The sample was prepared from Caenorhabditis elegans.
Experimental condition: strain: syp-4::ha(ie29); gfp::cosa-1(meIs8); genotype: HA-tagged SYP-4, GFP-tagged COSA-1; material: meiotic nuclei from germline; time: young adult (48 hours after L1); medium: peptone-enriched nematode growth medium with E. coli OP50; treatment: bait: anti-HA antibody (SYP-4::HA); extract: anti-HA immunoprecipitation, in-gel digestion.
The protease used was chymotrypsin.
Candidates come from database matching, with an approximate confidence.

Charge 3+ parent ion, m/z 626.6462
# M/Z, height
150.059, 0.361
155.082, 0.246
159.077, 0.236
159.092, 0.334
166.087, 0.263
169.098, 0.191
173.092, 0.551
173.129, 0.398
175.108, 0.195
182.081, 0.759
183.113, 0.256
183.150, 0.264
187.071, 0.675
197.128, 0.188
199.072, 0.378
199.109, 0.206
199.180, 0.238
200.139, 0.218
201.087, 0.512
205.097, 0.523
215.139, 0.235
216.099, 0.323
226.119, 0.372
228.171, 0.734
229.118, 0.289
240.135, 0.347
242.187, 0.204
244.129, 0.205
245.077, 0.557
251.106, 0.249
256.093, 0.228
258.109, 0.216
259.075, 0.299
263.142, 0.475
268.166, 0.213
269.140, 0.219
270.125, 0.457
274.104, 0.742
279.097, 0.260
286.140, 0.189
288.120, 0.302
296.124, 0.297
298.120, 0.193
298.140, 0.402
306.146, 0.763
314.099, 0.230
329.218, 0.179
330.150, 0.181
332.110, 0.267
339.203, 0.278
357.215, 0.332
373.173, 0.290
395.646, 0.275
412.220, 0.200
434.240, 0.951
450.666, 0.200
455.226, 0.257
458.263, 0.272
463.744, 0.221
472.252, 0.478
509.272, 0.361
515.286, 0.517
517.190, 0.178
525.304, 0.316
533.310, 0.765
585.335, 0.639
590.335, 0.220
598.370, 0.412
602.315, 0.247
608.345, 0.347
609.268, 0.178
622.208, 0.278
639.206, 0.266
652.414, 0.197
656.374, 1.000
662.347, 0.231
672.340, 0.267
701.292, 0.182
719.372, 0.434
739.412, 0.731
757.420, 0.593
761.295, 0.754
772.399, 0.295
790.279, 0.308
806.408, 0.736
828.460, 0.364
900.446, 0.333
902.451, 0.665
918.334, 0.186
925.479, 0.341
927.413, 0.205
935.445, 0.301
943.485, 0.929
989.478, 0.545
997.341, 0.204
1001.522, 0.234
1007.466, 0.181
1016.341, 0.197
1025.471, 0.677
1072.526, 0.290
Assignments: 159.092 -> Imm-W, 199.109 -> b2-17, 205.097 -> y1, 226.119 -> internal ATA-18, 244.129 -> internal ATA, 256.093 -> internal ESG-18, 274.104 -> internal ESG, 286.140 -> internal GEV, 288.120 -> internal TAD, 306.146 -> y2, 314.099 -> internal DES-18, 329.218 -> internal VKT, 332.110 -> internal DES, 339.203 -> internal EVK-18, 357.215 -> internal EVK, 373.173 -> internal SGEV, 434.240 -> y3, 455.226 -> b4-17, 458.263 -> internal EVKT, 472.252 -> b4, 533.310 -> y4, 585.335 -> b5, 656.374 -> b6, 662.347 -> y5, 719.372 -> y6, 739.412 -> b7-18, 757.420 -> b7, 806.408 -> y7, 828.460 -> b8, 925.479 -> b9-18, 935.445 -> y8, 943.485 -> b9, 1072.526 -> b10
Best hit: KSQQLATADESGEVKTW
Probability: 99%
Could also be: nothing close
Mods: none | Theoretical neutral mass: 1876.9167 Da | Explained intensity: 40% | Cleavages seen: 13 of 16 | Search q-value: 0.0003 | Organism: Caenorhabditis elegans | Neutral mass: 1876.917 Da